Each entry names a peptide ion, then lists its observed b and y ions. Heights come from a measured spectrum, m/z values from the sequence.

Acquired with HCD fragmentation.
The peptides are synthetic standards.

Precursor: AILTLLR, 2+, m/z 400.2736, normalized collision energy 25
Mz 175.119 Int 3 y1+
Mz 185.128 Int 30 b2+
Mz 251.671 Int 1 y4++
Mz 288.203 Int 3 y2+
Mz 298.213 Int 3 b3+
Mz 308.213 Int 7 y5++
Mz 364.755 Int 1 y6++
Mz 399.260 Int 1 b4+
Mz 401.287 Int 10 y3+
Mz 502.335 Int 37 y4+
Mz 615.419 Int 100 y5+
Mz 728.503 Int 1 y6+

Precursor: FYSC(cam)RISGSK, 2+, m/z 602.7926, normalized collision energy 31
Mz 147.113 Int 68 y1+
Mz 234.145 Int 13 y2+
Mz 291.166 Int 15 y3+
Mz 311.139 Int 24 b2+
Mz 378.198 Int 14 y4+
Mz 447.727 Int 26 y8++
Mz 486.224 Int 10 b8++
Mz 529.258 Int 87 y9++
Mz 714.303 Int 14 b5+
Mz 807.414 Int 12 y7+
Mz 894.446 Int 100 y8+
Mz 914.419 Int 14 b7+
Mz 971.440 Int 13 b8+
Mz 1057.510 Int 22 y9+

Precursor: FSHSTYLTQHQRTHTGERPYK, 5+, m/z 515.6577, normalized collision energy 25
Mz 147.113 Int 6 y1+
Mz 235.108 Int 10 b2+
Mz 280.627 Int 2 b5++
Mz 362.158 Int 3 b6++
Mz 372.167 Int 8 b3+
Mz 415.555 Int 2 y10+++
Mz 418.701 Int 5 b7++
Mz 425.725 Int 4 y7++
Mz 444.211 Int 3 b11+++
Mz 458.241 Int 12 y11+++
Mz 496.244 Int 8 b12+++
Mz 503.927 Int 38 y12+++
Mz 546.613 Int 17 y13+++
Mz 560.246 Int 8 b5+
Mz 575.613 Int 6 b14+++
Mz 580.296 Int 100 y14+++
Mz 601.783 Int 3 b10++
Mz 617.991 Int 57 y15+++
Mz 672.345 Int 23 y16+++
Mz 686.858 Int 5 y11++
Mz 723.310 Int 18 b6+
Mz 735.038 Int 5 y18+++
Mz 755.387 Int 4 y12++
Mz 836.394 Int 6 b7+

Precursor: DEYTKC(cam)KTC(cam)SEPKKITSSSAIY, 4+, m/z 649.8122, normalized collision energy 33
Mz 182.081 Int 100 y1+
Mz 245.077 Int 24 b2+
Mz 295.165 Int 9 y2+
Mz 408.140 Int 7 b3+
Mz 509.188 Int 6 b4+
Mz 513.732 Int 2 b8++
Mz 524.264 Int 1 y14+++
Mz 593.747 Int 2 b9++
Mz 623.634 Int 1 b15+++
Mz 627.298 Int 1 y6+
Mz 637.283 Int 2 b5+
Mz 657.317 Int 4 b16+++
Mz 686.327 Int 3 b17+++
Mz 701.784 Int 5 b11++
Mz 715.338 Int 3 b18+++
Mz 744.349 Int 9 b19+++
Mz 768.028 Int 22 b20+++
Mz 814.358 Int 3 b13++
Mz 878.406 Int 2 b14++
Mz 925.408 Int 2 b7+
Mz 934.948 Int 3 b15++
Mz 1151.538 Int 5 b20++
Mz 1402.561 Int 2 b11+

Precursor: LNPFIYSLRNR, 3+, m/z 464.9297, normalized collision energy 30
Mz 175.119 Int 4 y1+
Mz 228.134 Int 10 b2+
Mz 404.725 Int 5 y6++
Mz 461.267 Int 15 y7++
Mz 534.801 Int 23 y8++
Mz 583.327 Int 100 y9++
Mz 640.349 Int 9 y10++
Mz 645.379 Int 1 y5+

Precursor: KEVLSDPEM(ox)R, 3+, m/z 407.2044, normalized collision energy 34
Mz 175.119 Int 68 y1+
Mz 274.628 Int 100 y4++
Mz 322.154 Int 25 y2+
Mz 332.142 Int 2 y5++
Mz 357.213 Int 59 b3+
Mz 385.208 Int 1 b7++
Mz 451.197 Int 37 y3+
Mz 470.297 Int 26 b4+
Mz 548.250 Int 65 y4+
Mz 557.329 Int 11 b5+
Mz 663.277 Int 2 y5+
Mz 672.356 Int 18 b6+

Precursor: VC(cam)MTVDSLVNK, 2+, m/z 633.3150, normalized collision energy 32
Mz 147.113 Int 10 y1+
Mz 260.106 Int 100 b2+
Mz 261.156 Int 33 y2+
Mz 360.224 Int 20 y3+
Mz 391.147 Int 8 b3+
Mz 473.308 Int 6 y4+
Mz 492.194 Int 5 b4+
Mz 503.766 Int 1 y9++
Mz 560.340 Int 21 y5+
Mz 583.781 Int 10 y10++
Mz 591.263 Int 1 b5+
Mz 675.367 Int 31 y6+
Mz 706.290 Int 1 b6+
Mz 774.436 Int 26 y7+
Mz 875.483 Int 56 y8+
Mz 906.406 Int 1 b8+
Mz 1006.524 Int 69 y9+
Mz 1166.554 Int 8 y10+

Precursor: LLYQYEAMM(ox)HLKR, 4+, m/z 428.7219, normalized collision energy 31
Mz 175.119 Int 40 y1+
Mz 227.175 Int 50 b2+
Mz 277.182 Int 14 y4++
Mz 277.816 Int 2 y6+++
Mz 301.495 Int 3 y7+++
Mz 303.214 Int 22 y2+
Mz 350.700 Int 26 y5++
Mz 390.239 Int 21 b3+
Mz 416.220 Int 37 y6++
Mz 416.298 Int 26 y3+
Mz 451.739 Int 100 y7++
Mz 516.260 Int 31 y8++
Mz 518.297 Int 19 b4+
Mz 553.357 Int 45 y4+
Mz 597.792 Int 16 y9++
Mz 661.821 Int 3 y10++
Mz 681.361 Int 5 b5+
Mz 700.392 Int 16 y5+
Mz 743.352 Int 3 y11++
Mz 902.470 Int 3 y7+